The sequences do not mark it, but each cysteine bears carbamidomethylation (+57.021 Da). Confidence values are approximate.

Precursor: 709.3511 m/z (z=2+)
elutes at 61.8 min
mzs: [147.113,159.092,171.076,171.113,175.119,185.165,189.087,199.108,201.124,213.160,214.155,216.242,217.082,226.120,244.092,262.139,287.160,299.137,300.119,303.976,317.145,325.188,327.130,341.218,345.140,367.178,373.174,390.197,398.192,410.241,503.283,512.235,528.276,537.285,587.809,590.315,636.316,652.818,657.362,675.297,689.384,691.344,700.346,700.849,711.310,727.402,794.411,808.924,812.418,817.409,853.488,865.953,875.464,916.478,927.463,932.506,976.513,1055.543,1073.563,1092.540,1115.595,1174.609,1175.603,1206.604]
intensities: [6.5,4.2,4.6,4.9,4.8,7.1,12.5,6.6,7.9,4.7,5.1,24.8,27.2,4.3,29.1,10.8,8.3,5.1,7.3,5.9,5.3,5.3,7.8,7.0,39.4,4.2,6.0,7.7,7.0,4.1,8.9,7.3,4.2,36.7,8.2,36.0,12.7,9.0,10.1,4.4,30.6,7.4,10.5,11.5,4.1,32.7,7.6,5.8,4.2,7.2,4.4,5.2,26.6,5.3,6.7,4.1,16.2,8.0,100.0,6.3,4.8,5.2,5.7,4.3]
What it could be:
- [Acetyl]-NSTPRDAPAPGHR	70%
- [Acetyl]-NSTPDRAPAPGHR	5%
The peaks leave doubt about the order of one residue pair.
Peak annotations (first sequence): 175.119 y1, 226.120 int. APG, 244.092 b2, 317.145 a3, 327.130 b3-H2O, 345.140 b3, 528.276 y10-H2O 2+, 537.285 y5, 587.809 y11 2+, 700.346 precursor-H2O 2+, 700.849 precursor-H2O 2+ 13C, 976.513 y9, 1055.543 y10-H2O, 1073.563 y10, 1174.609 y11, 1175.603 y11 13C

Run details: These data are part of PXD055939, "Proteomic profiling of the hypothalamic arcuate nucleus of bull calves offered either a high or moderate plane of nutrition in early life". The sample was taken from Bos taurus. Sample details: material: hypothalamic arcuate nucleus. Digestion was done with trypsin. Fragment spectra were generated by HCD and measured on Q Exactive HF.